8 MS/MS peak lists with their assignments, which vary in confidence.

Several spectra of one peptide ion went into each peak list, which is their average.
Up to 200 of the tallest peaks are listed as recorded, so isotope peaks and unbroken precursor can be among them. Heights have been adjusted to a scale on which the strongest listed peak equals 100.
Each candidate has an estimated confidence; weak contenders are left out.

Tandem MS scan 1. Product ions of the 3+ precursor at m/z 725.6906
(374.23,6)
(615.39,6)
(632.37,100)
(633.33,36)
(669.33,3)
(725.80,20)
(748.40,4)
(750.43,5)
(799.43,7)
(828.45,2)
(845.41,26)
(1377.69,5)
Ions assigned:
ion	m/z
y5	632.37
b3 +MEI	374.23
b7	799.43
y5-NH3	615.39
b6-NH3	669.33
y5 iso1	633.33
Leading candidate: MEITNPILTGFNPDPSLC(cam)R (confidence 60%)

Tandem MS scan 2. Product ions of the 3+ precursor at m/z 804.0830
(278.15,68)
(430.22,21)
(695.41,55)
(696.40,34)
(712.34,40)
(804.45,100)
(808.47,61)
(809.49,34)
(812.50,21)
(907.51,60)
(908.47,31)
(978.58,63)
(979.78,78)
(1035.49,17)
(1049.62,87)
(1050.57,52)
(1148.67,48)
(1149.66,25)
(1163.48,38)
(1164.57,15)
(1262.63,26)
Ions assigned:
ion	m/z
y6	695.41
y7 +L	808.47
y8 +V	907.51
y9 +A	978.58
y10 +A	1049.62
y19++	979.78
b2 +NY	278.15
b10	1035.49
b11 +Q	1163.48
b12 +V	1262.63
y11 or y22++	1148.67
y7 iso1	809.49
y8 iso1	908.47
y10 iso1	1050.57
b11 iso1	1164.57
Leading candidate: NYSSPPNFGAQVVAAVLNDEAL(+6)K (confidence 90%)
Share of listed intensity explained: 75% | Cleavages seen: 10 of 22 | Protein: Aromatic-amino-acid aminotransferase (tyrB, P04693) | Residues: 283-305 | Residues the ladder does not order: N1-Y2, P5-A10, N18-K23

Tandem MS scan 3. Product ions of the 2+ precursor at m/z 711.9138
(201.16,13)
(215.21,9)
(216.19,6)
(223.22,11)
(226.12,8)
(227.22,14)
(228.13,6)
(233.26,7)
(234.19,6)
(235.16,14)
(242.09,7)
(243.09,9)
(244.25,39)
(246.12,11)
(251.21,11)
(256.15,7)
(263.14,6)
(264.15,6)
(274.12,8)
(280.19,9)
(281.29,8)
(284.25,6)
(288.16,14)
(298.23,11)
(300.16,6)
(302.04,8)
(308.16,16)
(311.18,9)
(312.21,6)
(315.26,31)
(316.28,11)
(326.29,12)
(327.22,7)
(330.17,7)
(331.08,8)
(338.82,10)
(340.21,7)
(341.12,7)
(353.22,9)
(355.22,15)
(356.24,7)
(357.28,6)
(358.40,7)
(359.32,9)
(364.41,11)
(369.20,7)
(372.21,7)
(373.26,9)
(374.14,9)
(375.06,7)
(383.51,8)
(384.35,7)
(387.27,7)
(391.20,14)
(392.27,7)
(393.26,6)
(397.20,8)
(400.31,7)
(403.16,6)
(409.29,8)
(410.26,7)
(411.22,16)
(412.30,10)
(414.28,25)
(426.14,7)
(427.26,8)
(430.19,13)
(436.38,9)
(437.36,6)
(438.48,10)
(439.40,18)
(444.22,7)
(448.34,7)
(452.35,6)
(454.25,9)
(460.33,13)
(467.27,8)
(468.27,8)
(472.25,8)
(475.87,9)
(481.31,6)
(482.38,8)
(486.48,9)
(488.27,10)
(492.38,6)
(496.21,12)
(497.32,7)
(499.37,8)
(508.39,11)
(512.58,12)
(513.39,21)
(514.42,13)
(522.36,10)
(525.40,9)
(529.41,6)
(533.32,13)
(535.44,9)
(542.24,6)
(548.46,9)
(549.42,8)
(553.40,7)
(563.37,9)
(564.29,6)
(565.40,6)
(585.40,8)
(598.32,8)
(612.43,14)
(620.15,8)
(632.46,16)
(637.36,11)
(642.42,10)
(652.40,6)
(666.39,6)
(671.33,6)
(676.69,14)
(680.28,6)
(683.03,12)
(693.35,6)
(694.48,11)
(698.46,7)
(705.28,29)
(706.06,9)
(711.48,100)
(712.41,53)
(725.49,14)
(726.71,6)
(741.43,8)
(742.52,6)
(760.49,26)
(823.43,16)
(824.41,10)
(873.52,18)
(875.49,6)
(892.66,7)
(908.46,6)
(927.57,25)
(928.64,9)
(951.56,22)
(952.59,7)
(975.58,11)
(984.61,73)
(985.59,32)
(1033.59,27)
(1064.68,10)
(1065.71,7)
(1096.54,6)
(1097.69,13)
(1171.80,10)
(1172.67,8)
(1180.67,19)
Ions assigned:
ion	m/z
y2 +PK	244.25
y3 +A	315.26
y4 +V	414.28
y5 +V	513.39
y6 +V	612.43
y7 +L	725.49
y9 +N(deam)S	927.57
y10 +G	984.61
y11 +L	1097.69
b3 +Q(pyro)TL	326.29
b7	698.46
y2-NH3	227.22
b3-H2O	308.16
a3 or y3-NH3	298.23
y9 iso1	928.64
y10 iso1	985.59
Leading candidate: Q(pyro)TLLGN(deam)SLVVVAPK (confidence 99%)
Share of listed intensity explained: 20% | Cleavages seen: 9 of 13 | Protein: Molybdate-binding protein ModA (modA, P37329) | Residues: 102-115 | Residues the ladder does not order: Q1-L3, N6-S7, P13-K14

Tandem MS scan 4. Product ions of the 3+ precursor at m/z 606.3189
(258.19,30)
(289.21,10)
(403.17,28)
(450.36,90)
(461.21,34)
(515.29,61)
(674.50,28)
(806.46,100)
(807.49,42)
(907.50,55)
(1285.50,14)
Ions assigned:
ion	m/z
y4	450.36
y7 +DQL	806.46
y8 +T	907.50
y6-NH3	674.50
b4-NH3	403.17
b5-H2O	515.29
b5-H2O++	258.19
y7 iso1	807.49
Leading candidate: ANFSLFDDTDQLALL(+6)K (confidence 60%)

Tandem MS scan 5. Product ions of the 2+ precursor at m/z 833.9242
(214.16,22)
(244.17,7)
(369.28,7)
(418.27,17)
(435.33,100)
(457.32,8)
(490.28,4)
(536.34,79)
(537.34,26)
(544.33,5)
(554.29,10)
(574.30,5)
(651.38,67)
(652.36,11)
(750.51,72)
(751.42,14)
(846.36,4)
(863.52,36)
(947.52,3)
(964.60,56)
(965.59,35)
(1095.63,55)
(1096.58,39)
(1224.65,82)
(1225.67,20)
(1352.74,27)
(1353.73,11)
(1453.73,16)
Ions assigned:
ion	m/z
y8	863.52
y9 +T	964.60
y10 +M	1095.63
y11 +E	1224.65
y12 +Q	1352.74
y13 +T	1453.73
b3 +AAA	214.16
y8-NH3	846.36
y9-NH3	947.52
b6-H2O	554.29
a6	544.33
y9 iso1	965.59
y10 iso1	1096.58
y11 iso1	1225.67
y12 iso1	1353.73
Leading candidate: AAATQEMTL(+6)VDTPNAK (confidence 90%)
Share of listed intensity explained: 50% | Cleavages seen: 6 of 15 | Protein: Proline--tRNA ligase (proS, P16659) | Residues: 246-261 | Residues the ladder does not order: L9-K16

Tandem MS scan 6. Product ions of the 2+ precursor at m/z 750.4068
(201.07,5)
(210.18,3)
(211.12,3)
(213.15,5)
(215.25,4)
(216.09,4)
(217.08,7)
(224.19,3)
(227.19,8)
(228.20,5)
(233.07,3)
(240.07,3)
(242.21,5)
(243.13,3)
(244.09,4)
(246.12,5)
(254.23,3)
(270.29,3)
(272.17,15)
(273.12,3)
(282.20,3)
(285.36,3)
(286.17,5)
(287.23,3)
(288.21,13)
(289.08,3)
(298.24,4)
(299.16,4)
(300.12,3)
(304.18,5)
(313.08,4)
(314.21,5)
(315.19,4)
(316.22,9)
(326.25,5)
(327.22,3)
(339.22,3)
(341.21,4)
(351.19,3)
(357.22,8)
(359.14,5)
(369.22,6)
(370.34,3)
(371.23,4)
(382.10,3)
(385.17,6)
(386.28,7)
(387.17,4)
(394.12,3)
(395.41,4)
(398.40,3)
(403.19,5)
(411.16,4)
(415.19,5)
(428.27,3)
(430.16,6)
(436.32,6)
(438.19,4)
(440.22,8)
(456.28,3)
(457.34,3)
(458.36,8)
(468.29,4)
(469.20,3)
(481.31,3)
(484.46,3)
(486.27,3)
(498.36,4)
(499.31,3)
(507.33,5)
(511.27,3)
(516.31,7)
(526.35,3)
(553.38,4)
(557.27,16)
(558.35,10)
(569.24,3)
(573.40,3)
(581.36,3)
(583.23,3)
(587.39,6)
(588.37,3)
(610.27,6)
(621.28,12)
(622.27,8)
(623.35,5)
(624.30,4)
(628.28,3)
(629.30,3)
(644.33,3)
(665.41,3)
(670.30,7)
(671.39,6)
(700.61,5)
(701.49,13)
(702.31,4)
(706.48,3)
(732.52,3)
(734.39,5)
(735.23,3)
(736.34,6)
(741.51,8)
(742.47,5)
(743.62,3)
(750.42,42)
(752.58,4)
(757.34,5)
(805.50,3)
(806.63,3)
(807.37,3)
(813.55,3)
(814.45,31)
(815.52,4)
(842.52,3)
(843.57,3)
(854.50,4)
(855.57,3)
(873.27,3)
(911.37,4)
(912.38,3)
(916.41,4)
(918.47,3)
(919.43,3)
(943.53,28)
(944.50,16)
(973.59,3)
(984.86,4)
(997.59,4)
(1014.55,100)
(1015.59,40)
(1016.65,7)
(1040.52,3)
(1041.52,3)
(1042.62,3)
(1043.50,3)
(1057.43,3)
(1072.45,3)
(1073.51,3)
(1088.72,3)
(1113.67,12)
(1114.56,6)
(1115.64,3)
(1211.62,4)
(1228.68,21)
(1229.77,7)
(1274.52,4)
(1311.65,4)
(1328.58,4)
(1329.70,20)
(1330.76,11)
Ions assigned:
ion	m/z
y2 +ER	304.18
y3 +V	403.19
y4 +L	516.31
y5 +A	587.39
y6 +N	701.49
y7 +L	814.45
y8 +E	943.53
y9 +A	1014.55
y10 +V	1113.67
y11 +N(deam)	1228.68
y12 +T	1329.70
b3 +AVT	272.17
b5 +N(deam)V	486.27
b6 +A	557.27
y2-H2O	286.17
y9-NH3	997.59
y11-NH3	1211.62
b3-H2O	254.23
b4-H2O	369.22
b5-H2O	468.29
parent-H2O++	741.51
y6 iso1	702.31
y7 iso1	815.52
y8 iso1	944.50
y9 iso1	1015.59
y10 iso1	1114.56
y11 iso1	1229.77
y12 iso1	1330.76
Leading candidate: AVTN(deam)VAELNALVER (confidence 99%)
Share of listed intensity explained: 43% | Cleavages seen: 11 of 13 | Protein: Bifunctional aldehyde-alcohol dehydrogenase AdhE (adhE, P0A9Q7) | Residues: 2-15 | Residues the ladder does not order: A1-V2, E13-R14

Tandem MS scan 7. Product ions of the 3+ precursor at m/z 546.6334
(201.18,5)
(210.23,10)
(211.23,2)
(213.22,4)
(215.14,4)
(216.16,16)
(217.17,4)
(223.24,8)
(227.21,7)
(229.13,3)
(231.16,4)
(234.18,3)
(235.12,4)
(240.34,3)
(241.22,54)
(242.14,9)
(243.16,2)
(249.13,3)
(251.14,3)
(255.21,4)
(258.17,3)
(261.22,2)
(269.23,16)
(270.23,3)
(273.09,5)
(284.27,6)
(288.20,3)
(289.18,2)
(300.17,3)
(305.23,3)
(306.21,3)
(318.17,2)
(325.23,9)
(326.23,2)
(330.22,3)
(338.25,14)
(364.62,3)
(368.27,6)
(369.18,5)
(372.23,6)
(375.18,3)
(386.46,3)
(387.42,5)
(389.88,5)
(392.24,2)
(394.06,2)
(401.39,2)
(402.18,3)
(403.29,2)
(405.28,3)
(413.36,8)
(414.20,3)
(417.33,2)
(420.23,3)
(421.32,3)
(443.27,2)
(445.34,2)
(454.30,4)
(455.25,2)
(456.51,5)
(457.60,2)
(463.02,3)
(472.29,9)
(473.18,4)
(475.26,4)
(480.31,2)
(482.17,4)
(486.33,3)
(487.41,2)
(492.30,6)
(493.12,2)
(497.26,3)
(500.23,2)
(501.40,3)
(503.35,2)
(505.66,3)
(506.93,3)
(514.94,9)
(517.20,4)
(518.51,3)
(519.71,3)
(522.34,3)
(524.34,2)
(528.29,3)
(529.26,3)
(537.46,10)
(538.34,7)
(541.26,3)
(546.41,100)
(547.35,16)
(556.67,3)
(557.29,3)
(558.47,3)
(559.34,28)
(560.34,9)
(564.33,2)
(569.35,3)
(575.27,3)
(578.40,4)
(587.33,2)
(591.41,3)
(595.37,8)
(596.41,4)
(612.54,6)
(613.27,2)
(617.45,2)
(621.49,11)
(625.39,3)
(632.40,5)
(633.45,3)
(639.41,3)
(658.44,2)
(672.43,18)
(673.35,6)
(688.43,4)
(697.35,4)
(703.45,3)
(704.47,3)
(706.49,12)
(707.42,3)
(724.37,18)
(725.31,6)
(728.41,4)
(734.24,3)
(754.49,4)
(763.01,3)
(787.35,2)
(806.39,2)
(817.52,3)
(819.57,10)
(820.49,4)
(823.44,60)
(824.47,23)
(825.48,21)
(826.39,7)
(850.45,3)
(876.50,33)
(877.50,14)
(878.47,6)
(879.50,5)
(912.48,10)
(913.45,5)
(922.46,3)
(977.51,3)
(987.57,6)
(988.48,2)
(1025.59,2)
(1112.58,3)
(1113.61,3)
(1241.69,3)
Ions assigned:
ion	m/z
y2 +SK	234.18
y4 +GN	405.28
y5 +S	492.30
y6 +V	591.41
y7 +H	728.41
y8++ +P	413.36
y9 +S	912.48
y10 +L	1025.59
y11 +S	1112.58
y12 +E	1241.69
y12++	621.49
y14++ +GI	706.49
b2 +IL	227.21
b3 +G	284.27
b6 +IES	613.27
y2-H2O	216.16
y12-H2O++	612.54
b6-H2O	595.37
y5 iso1	493.12
b6-H2O iso1	596.41
y9 iso1	913.45
y11 iso1	1113.61
Leading candidate: ILGIESLSPHVSGNSK (confidence 99%)
Share of listed intensity explained: 13% | Cleavages seen: 12 of 15 | Protein: Relaxosome protein TraM (traM, P10026) | Residues: 84-99 | Residues the ladder does not order: G13-N14, S15-K16

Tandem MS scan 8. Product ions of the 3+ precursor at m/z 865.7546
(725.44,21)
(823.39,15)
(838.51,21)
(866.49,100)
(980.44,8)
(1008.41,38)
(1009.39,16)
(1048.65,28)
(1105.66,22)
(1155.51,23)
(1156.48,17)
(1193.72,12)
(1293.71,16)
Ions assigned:
ion	m/z
y7	725.44
y8 +I	838.51
y10 +PL	1048.65
y11 +G	1105.66
y13 +TS	1293.71
b7	823.39
b9 +GQ	1008.41
b10 +F	1155.51
a9	980.44
b9 iso1	1009.39
b10 iso1	1156.48
Leading candidate: DRGDTYN(deam)GQFFTSGPLIDGVL(+6)GMK (confidence 90%)
Share of listed intensity explained: 67% | Cleavages seen: 8 of 23 | Protein: Colicin I receptor (cirA, P17315) | Residues: 179-202 | Residues the ladder does not order: D1-N7, G8-Q9, T12-S13, P15-L16, D18-K24

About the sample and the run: The material is from Escherichia coli. The technique used to fragment the peptides was HCD. The fragment scans are low resolution (about ±0.5 m/z).